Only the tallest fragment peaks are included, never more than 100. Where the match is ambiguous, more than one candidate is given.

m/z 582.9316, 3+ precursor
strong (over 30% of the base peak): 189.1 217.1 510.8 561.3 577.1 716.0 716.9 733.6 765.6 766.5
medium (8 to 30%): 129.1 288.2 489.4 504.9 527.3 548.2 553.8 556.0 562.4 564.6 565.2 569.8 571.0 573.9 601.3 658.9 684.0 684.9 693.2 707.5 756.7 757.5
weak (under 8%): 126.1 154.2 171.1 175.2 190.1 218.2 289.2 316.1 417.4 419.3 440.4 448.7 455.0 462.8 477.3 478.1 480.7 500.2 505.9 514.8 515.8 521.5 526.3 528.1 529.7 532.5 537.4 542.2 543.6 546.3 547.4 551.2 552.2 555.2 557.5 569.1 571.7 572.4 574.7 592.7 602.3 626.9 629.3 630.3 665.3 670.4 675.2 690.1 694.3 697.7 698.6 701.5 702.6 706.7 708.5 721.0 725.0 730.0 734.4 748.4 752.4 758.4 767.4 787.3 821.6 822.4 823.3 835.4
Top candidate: SEVNDKNHEM(+15.99)EEIR with an M+1 precursor (confidence 90%) / M(+15.99)SYYGSYYGGLGSGIR (confidence 5%)
The evidence is split between these peptides.
Elemental formula: C69H112N22O29S
Calculated mass: 1744.7686 Da
Bond coverage: 11 of 13
Measured neutral mass: 1745.773 Da (M+1 peak)
Annotation, assuming the first: 175.2 = y1+; 189.1 = a2+; 217.1 = b2+; 288.2 = y2+; 316.1 = b3+; 417.4 = y3+; 510.8 = y12+++; 527.3 = b9++ or b5-H2O+; 546.3 = y4+; 553.8 = y13+++; 658.9 = y10++; 693.2 = y5+; 694.3 = y5+ 13C; 716.0 = y11++; 765.6 = y12++; 787.3 = b7+; 822.4 = y6+

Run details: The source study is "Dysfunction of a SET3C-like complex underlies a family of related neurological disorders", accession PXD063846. Source species: Mus musculus. Sample conditions: material: cells; treatment: bait: wild-type EGFP-ANKRD11. Proteolysis: trypsin. The data were collected using HCD fragmentation. Fragment m/z values are accurate only to about 0.5.